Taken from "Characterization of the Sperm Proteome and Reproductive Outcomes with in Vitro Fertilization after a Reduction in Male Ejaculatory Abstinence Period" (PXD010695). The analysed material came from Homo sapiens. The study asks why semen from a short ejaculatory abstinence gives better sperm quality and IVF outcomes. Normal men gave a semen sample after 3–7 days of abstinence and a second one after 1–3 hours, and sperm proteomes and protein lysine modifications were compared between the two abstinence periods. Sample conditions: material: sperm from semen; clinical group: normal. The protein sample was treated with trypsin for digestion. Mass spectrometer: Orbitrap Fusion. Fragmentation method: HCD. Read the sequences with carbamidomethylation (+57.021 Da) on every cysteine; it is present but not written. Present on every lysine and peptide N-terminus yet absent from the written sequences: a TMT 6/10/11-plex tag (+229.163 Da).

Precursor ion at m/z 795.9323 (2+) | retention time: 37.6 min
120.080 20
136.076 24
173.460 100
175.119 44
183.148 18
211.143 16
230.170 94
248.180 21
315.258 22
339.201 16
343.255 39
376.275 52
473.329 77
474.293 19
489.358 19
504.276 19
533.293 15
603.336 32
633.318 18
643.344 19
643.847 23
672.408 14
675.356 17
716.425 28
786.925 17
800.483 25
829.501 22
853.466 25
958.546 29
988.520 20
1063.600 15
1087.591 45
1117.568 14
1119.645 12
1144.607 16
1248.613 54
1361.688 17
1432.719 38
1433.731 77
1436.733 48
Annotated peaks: 175.119 y1, 230.170 whole tag, 315.258 a1, 343.255 b1, 474.293 b2, 504.276 y4, 603.336 b3, 633.318 y5, 716.425 b4, 786.925 precursor-H2O²⁺, 829.501 b5, 958.546 b6, 988.520 y8, 1087.591 b7, 1117.568 y9, 1248.613 y10
Peptide matches:
1. LMELLEEISER, probability 99%
PTMs: only the fixed ones | Precursor error: -2.3 ppm | Explained intensity: 42% | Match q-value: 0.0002 | Observed mass: 1589.850 Da | Order not shown by the fragments: I8-E10